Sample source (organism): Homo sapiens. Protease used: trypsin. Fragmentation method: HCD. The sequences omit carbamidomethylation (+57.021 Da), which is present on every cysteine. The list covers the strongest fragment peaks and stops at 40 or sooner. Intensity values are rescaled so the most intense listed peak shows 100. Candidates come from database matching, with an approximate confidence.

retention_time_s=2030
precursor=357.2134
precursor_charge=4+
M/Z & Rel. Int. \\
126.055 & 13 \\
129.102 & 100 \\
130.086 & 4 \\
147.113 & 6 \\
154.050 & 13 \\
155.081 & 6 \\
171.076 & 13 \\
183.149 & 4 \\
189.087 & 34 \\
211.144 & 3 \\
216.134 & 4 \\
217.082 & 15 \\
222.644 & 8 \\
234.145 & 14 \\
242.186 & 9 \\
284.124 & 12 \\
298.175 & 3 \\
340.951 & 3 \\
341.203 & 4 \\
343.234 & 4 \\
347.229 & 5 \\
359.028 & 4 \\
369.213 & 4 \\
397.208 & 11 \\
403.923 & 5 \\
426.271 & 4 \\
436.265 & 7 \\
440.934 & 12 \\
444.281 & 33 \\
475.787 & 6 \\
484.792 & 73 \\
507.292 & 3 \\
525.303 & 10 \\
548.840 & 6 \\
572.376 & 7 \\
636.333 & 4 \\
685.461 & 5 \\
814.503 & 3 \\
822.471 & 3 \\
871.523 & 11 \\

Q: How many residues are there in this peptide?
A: Number of residues: 13.

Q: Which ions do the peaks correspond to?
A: {"129.10": "y1-H2O", "130.09": "y1-NH3", "147.11": "y1", "155.08": "internal PG", "183.15": "internal PL-CO", "189.09": "a2", "211.14": "internal PL", "216.13": "y2-H2O", "217.08": "b2", "222.64": "y4++", "234.15": "y2", "242.19": "internal LK", "284.12": "internal PGE", "298.18": "internal PLS", "343.23": "y6++", "347.23": "y3", "397.21": "internal PGEL", "403.92": "y11+++", "426.27": "y4-H2O", "436.27": "y8++", "444.28": "y4", "475.79": "y9-H2O++", "484.79": "y9++", "525.30": "internal PGELK", "548.84": "y10++", "572.38": "y5", "685.46": "y6", "814.50": "y7", "871.52": "y8"}

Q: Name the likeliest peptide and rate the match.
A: SELKPGELKPLSK [0.99]

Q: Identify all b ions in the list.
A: b2.

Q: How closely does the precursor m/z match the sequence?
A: Since the calculated m/z is 357.2132, the error works out to +0.4 ppm.